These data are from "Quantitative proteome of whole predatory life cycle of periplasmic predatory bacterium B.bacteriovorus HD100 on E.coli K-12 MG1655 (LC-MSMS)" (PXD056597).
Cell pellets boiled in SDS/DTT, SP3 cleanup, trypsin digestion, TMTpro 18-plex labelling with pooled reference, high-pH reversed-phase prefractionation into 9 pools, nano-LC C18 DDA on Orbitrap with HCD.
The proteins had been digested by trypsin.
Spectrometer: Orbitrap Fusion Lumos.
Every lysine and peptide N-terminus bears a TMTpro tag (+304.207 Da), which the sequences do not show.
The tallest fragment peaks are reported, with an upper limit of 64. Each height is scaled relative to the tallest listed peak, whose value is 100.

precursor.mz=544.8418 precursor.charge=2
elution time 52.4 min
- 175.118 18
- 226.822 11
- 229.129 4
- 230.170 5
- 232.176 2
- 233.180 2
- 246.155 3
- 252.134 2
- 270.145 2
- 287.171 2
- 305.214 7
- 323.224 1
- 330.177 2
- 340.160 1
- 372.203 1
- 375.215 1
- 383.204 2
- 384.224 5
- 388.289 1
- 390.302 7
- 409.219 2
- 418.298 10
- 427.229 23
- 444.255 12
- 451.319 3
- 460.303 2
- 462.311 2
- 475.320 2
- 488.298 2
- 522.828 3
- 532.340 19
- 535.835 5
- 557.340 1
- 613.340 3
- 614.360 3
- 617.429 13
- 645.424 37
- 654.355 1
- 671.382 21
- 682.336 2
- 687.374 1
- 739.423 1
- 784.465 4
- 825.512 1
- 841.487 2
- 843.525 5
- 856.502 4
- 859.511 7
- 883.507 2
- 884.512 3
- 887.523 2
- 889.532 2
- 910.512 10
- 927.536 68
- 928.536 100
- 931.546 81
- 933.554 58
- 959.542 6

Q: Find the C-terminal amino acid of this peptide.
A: Arginine (R).

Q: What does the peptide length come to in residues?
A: Peptide length = 8 residues.

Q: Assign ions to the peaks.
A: [(645.42, "b4"), (427.23, "y4-NH3"), (671.38, "y7"), (532.34, "b3"), (175.12, "y1"), (617.43, "a4"), (444.26, "y4"), (418.30, "b1"), (390.30, "a1"), (305.21, "whole tag"), (843.53, "b6"), (535.84, "precursor-H2O++"), (229.13, "y2-NH3"), (614.36, "y6"), (246.16, "y2"), (475.32, "b2"), (330.18, "y3-NH3"), (270.15, "int PTA"), (252.13, "int PTA-H2O"), (825.51, "b6-H2O"), (654.36, "y7-NH3"), (557.34, "y5")]

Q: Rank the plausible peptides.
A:
* IGGIPTAR	0.99